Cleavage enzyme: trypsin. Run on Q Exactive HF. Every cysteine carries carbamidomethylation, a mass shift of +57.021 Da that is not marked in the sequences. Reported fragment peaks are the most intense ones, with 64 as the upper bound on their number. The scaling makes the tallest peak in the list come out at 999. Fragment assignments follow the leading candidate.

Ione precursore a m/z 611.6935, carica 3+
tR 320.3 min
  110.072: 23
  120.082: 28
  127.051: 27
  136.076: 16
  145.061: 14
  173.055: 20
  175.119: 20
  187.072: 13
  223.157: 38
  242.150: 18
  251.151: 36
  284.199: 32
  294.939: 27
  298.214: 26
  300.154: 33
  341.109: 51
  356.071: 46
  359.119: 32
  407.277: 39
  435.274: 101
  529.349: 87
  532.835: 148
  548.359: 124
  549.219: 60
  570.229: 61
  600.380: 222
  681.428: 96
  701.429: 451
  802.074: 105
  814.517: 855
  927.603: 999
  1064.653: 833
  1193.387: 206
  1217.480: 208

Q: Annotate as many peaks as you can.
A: 175.119 = y_1; 529.349 = y_4; 600.380 = y_5; 701.429 = y_6; 814.517 = y_7; 927.603 = y_8; 1064.653 = y_9; 532.835 = y_9^2+; 681.428 = y_12^2+; 173.055 = b_2; 359.119 = b_4; 341.109 = b_4-H2O; 145.061 = a_2; 187.072 = internal EG; 223.157 = internal LH-CO; 242.150 = internal QL; 251.151 = internal LH; 284.199 = internal GIL; 298.214 = internal ILA; 300.154 = internal EGI; 435.274 = internal LALH; 110.072 = immonium H

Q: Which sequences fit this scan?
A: GDEGILALHILTAQLIR
Certainty: 0.99

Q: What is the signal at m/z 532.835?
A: You are looking at y_9^2+ at m/z 532.835, which corresponds to the last 9 residues (HILTAQLIR), charge 2+.

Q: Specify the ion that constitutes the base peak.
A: Assignment for m/z 927.603: y_8, i.e. the last 8 residues (ILTAQLIR), charge 1+.

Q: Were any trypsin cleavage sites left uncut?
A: No site was missed.

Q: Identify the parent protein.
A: Polymorphic pseudokinase ROP5 (ROP5, F2YGR7, Toxoplasma gondii), residues 359 to 375.